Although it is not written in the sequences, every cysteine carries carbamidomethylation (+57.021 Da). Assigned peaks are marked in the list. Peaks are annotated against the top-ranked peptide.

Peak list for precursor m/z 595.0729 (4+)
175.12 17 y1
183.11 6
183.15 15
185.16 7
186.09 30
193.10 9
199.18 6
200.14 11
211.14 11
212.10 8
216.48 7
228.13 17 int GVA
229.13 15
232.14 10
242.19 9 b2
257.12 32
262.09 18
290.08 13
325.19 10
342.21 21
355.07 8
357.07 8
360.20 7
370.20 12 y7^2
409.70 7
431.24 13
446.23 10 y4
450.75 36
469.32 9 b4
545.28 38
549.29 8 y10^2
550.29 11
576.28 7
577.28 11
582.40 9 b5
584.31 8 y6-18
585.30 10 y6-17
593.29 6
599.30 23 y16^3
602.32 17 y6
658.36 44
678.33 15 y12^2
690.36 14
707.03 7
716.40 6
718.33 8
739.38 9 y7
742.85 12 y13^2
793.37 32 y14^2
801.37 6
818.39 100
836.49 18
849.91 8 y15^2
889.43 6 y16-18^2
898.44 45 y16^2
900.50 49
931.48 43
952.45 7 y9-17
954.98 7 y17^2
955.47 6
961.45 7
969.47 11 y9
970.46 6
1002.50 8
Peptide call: LKQVIPLTEEEKTEHGVAAER
Assignment confidence: high
Other possibilities: none
Modified residues: none
Calculated monoisotopic mass: 2376.2649 Da
Precursor error: -1.0 ppm
Bonds covered: 13 of 20
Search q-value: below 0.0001
Protein: Acyl-coenzyme A thioesterase 11 (Acot11, Q8VHQ9)
Location: 162-182
Residues whose order the peaks leave open: L1-K2, Q3-V4, T13-E14, G16-V17, A18-E20
Likely co-fragmented peptide: GGAALCLNAQGR (2+, m/z 594.30): 186.09: b3 | 232.14: y2 | 257.12: b4 | 360.20: y3 | 431.24: y4 | 545.28: y5 | 658.36: y6 | 818.39: y7 | 931.48: y8

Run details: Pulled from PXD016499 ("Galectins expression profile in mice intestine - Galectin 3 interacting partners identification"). Organism: Mus musculus. Experimental condition: strain: C57BL/6; material: jejunum enterocytes. Digestion protease: trypsin. The experiment used HCD for fragmentation.